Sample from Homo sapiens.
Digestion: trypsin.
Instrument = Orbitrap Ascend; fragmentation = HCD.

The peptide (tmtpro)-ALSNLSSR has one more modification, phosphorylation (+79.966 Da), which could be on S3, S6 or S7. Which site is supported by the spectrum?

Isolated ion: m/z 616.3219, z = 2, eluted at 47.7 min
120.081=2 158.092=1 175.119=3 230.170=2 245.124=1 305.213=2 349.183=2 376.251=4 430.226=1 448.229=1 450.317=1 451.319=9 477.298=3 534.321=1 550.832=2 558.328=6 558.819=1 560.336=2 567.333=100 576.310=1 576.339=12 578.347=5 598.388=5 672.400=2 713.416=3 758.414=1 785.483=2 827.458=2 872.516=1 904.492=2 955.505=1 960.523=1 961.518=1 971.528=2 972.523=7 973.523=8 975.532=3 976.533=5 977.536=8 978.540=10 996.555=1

y_3 at 349.183 and y_5 at 576.310: consistent with S3, not with S6. The fragment evidence, y_3 at 349.183 and y_5 at 576.310, agrees with S3 but not with S7. The site is S3: (tmtpro)-ALS(ph)NLSSR.

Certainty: 0.99
Peak annotations: 567.33 parent-H3PO4^2 | 376.25 b_1 | 175.12 y_1 | 672.40 b_4-H3PO4 | 305.21 intact tag | 785.48 b_5-H3PO4 | 349.18 y_3 | 758.41 y_7-H3PO4 | 245.12 y_2-NH3 | 576.31 y_5 | 872.52 b_6-H3PO4 | 158.09 y_1-NH3